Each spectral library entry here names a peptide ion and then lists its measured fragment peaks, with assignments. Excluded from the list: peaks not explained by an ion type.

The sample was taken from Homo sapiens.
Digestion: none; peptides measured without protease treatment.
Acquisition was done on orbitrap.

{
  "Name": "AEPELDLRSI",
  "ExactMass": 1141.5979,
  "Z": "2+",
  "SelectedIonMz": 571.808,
  "peakList": {"84.045": [4, "imm E-H2O"], "86.097": [22, "imm L/I"], "102.056": [7, "imm E"], "132.102": [5, "y1"], "173.093": [17, "a2"], "199.109": [15, "int EP-CO"], "201.088": [9, "b2"], "219.135": [2, "y2"], "227.103": [23, "int EP"], "229.119": [2, "int LD"], "243.134": [2, "int EL"], "340.189": [3, "int PEL"], "375.237": [3, "y3"], "455.213": [5, "int PELD"], "488.320": [25, "y4"], "603.347": [13, "y5"], "716.432": [35, "y6"], "845.471": [25, "y7"], "924.516": [4, "y8-H2O"], "942.523": [100, "y8"]}
}
Estimated confidence: 99%